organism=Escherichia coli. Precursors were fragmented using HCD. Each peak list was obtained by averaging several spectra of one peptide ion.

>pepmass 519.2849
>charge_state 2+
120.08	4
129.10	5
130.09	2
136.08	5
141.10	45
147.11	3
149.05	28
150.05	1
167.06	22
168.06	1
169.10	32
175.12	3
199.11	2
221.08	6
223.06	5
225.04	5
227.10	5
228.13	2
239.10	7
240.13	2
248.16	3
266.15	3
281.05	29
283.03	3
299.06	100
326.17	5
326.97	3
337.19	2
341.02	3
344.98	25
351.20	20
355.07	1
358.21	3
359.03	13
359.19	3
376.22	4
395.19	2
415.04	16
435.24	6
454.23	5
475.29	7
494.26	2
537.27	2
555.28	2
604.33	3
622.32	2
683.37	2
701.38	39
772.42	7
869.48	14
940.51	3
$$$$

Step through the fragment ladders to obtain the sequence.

Neutral mass 1036.555 Da (precursor m/z 519.2849, 2+).

y-ion series, C-terminus onward, starting at 19.018 (water plus a proton):
y1 147.11: +128.09 = K
y2 248.16: +101.05 = T
y3 376.22: +128.06 = Q
y4 475.29: +99.07 = V
y5 604.33: +129.04 = E
y6 701.38: +97.05 = P
y7 772.42: +71.04 = A
y8 869.48: +97.06 = P
y9 940.51: +71.03 = A
Delta mass, final y ion to intact peptide (MH+): 97.05 = P

Here is the b series, read from the N-terminus and starting from a proton (1.007):
b2 169.10: +168.09 = possibly A + P (order not shown)
b3 266.15: +97.05 = P
b4 337.19: +71.04 = A

The matching sequence is PAPAPEVQTK, which has a calculated mass of 1036.555 Da.

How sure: 99%
Ions assigned: 129.10 (y1-18); 130.09 (y1-17); 141.10 (a2); 147.11 (y1); 169.10 (b2); 240.13 (int APA); 248.16 (y2); 266.15 (b3); 326.17 (int PEV); 337.19 (b4); 351.20 (y6(2+)); 358.21 (y3-18); 359.19 (y3-17); 376.22 (y3); 395.19 (int PAPE); 435.24 (y8(2+)); 454.23 (int PEVQ); 475.29 (y4); 494.26 (int PAPEV); 555.28 (int PEVQT); 604.33 (y5); 622.32 (int PAPEVQ); 683.37 (y6-18); 701.38 (y6); 772.42 (y7); 869.48 (y8); 940.51 (y9)